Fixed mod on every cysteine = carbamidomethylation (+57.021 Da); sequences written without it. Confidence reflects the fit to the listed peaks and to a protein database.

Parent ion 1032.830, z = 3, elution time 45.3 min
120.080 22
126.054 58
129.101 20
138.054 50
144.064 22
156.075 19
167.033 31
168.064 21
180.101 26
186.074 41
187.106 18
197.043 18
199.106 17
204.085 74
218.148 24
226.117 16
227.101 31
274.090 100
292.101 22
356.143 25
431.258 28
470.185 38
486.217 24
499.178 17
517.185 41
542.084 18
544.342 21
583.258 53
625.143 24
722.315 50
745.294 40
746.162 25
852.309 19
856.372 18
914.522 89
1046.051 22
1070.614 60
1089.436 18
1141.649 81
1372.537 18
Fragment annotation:
218.148: y2 +AK
431.258: y4 +NV
544.342: y5 +L
914.522: y9
1070.614: y11 +GV
1141.649: y12 +A
517.185: b5
1372.537: b14
129.101: y1-18
499.178: b5-18
356.143: internal PEE
470.185: internal PEEN
486.217: internal EENI
Possible sequences:
#1 DGQDTPTSAESPDAPEENIAGVGAEILNVAK via the M+1 peak | highly likely
Chemical formula: C129H207N35O53; Bonds covered: 8 of 30; Protein: Collagen alpha-1(XVIII) chain (COL18A1, P39060); Taxon: Homo sapiens; Residues the ladder does not order: D1-T5, P6-A14, P15-I19, G21-V22, G23-I26, N28-V29, A30-K31

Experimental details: organism=Homo sapiens. Peptide fragmentation: HCD.